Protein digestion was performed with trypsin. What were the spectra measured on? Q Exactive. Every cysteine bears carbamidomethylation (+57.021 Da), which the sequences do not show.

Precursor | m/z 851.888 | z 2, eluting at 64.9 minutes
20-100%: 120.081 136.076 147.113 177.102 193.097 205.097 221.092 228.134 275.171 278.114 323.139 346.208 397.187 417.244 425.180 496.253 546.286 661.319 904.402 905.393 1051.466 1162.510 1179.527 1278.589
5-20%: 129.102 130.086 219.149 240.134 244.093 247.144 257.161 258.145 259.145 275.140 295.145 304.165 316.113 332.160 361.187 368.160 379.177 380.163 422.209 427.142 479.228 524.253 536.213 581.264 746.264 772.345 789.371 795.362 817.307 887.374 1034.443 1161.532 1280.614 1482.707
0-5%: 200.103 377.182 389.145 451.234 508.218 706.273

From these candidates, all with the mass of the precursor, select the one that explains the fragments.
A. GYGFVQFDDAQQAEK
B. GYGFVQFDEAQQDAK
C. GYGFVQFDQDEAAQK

C, sequence GYGFVQFDQDEAAQK. Matching b and y ions: 11 for A, 11 for B and 16 for C.

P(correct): 99%
Peak labels: y9 1051.47 | b3 278.11 | immonium F 120.08 | a4 397.19 | y10-NH3 1162.51 | y10 1179.53 | b2 221.09 | y8 904.40 | a2 193.10 | y4 417.24 | y11 1278.59 | immonium Y 136.08 | y5 546.29 | a5 496.25 | int. GF-CO 177.10 | int. VQ 228.13 | y3 346.21 | y1 147.11 | y6 661.32 | b4 425.18 | int. GF 205.10 | y2 275.17 | int. FV 247.14 | y7 789.37 | y1-H2O 129.10 | y7-NH3 772.35 | y10-H2O++ 581.26 | y2-NH3 258.15 | y10-H2O 1161.53 | int. GFV 304.17 | int. FV-CO 219.15 | int. YGF 368.16 | y2-H2O 257.16 | y1-NH3 130.09 | int. DEA 316.11 | y8-NH3 887.37 | y13 1482.71 | int. DQ 244.09 | b5 524.25 | y9-NH3 1034.44 | int. AQ 200.10